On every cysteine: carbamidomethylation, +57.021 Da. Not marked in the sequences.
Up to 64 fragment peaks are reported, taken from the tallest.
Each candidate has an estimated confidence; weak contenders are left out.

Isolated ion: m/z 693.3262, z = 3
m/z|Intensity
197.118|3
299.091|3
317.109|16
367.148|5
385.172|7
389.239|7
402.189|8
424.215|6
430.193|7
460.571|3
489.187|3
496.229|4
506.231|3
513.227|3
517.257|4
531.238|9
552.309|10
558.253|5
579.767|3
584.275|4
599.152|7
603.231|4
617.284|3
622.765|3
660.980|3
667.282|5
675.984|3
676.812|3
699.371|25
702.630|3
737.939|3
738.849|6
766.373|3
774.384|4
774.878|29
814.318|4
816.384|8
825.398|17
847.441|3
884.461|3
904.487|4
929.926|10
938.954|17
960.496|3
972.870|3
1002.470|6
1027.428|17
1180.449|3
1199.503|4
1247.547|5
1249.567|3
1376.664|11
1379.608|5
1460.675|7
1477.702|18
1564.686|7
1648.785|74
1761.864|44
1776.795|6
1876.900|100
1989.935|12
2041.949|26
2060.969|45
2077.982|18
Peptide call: SNDLTATKDDNGFFYIEK
Probability: 99%
Formula: C92H136N22O33
Protein match: GspD-like type II secretion system secretin protein (Fjoh_0618, A5FMB4)
Protein positions: 194-211
Organism: Flavobacterium johnsoniae
Observed mass: 2076.957 Da
Residues the ladder does not order: S1-N2, T7-K8, D9-F13, I16-K18
Fragment assignments:
y16	1876.900
y14	1648.785
y15	1761.864
y5	699.371
p	2077.982
y16^2	938.954
b3	317.109
y4	552.309
b5	531.238
y14-17^2	816.384
y3	389.239
b4	430.193
y12^2	738.849
y10	1247.547
y9-17^2	558.253
b13	1379.608
y13^2	774.384
b6-18	584.275
b5-18	513.227

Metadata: The origin of the sample is Flavobacterium johnsoniae. Cleaved with trypsin. For these measurements the instrument was timsTOF Pro.